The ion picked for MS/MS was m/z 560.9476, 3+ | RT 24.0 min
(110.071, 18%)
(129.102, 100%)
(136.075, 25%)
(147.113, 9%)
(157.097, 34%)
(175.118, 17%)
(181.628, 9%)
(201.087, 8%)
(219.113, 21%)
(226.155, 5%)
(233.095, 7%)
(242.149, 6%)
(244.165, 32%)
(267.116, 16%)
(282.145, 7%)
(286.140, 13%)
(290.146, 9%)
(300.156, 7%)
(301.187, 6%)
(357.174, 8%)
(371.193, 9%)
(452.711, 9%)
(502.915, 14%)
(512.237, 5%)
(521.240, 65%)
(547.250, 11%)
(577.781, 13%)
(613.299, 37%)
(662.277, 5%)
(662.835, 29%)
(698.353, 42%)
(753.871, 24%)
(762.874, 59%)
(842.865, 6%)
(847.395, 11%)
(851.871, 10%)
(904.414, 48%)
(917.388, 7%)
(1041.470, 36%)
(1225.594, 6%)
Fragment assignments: 175.118 [y(1)+] | 290.146 [y(2)+] | 547.250 [y(4)+] | 662.277 [y(5)+] | 847.395 [y(7)+] | 904.414 [y(8)+] | 452.711 [y(8)++] | 1041.470 [y(9)+] | 521.240 [y(9)++] | 577.781 [y(10)++] | 1225.594 [y(11)+] | 613.299 [y(11)++] | 662.835 [y(12)++] | 698.353 [y(13)++] | 762.874 [y(14)++] | 157.097 [b(2)+] | 286.140 [b(3)+] | 357.174 [b(4)+] | 753.871 [b(15)++] | 512.237 [y(9)-H2O++] | 129.102 [a(2)+] | 201.087 [internal-EA] | 242.149 [internal-AVA] | 282.145 [internal-VEA-H2O] | 300.156 [internal-VEA] | 371.193 [internal-EAVA] | 110.071 [imm. H]
Matches:
#1 GVEAVAIHGGKDQEDR (confidence 99%)
Modifications: none
Elemental formula: C69H113N23O26
Calculated mass: 1679.8227 Da
Bond coverage: 12 of 15
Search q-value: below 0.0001
Precursor neutral mass: 1679.821 Da

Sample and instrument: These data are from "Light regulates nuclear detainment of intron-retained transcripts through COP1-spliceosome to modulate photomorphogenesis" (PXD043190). Sample source (organism): Arabidopsis thaliana. The sample: genotype: DCS2 overexpression (YFP tag); treatment: immunoprecipitation bait DCS2 (YFP tag). The protease used was trypsin. Fragmentation was carried out by HCD, with Orbitrap Fusion as the instrument.